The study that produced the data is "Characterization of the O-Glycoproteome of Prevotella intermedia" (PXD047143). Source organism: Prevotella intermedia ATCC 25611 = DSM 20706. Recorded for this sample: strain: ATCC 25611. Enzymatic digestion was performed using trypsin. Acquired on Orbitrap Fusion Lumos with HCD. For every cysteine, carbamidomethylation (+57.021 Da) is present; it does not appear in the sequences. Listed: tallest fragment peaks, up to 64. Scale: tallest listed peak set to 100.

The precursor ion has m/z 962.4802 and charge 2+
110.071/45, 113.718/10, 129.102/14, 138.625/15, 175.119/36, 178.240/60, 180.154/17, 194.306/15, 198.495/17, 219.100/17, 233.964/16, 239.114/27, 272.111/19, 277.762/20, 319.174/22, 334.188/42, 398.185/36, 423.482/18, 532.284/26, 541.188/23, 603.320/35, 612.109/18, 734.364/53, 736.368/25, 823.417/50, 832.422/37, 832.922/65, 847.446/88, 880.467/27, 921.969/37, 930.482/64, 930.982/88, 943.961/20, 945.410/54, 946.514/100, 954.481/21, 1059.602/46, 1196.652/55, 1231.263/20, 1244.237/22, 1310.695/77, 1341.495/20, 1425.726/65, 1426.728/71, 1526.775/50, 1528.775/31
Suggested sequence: M[+15.9949]IHTN[+0.9840]NHLVIMAGGVGSR
P(correct): 75%
Other candidates: M[+15.9949]IHTNN[+0.9840]HLVIMAGGVGSR, 20%
Positional isomers that this scan does not fully resolve.
Observed mass: 1922.946 Da
Interpreted peaks (top candidate):
imm(H): 110.071
y1: 175.119
int. HT: 239.114
y3: 319.174
b3-CH4SO: 334.188
b3: 398.185
y6: 532.284
y7: 603.320
y8: 734.364
y16-H2O^2: 823.417
y16^2: 832.422
y16^2+i: 832.922
y9: 847.446
prec-CH4SO^2: 930.482
prec-CH4SO^2+i: 930.982
y10: 946.514
y11: 1059.602
y12: 1196.652
y13: 1310.695
y14: 1425.726
y14+i: 1426.728
y15: 1526.775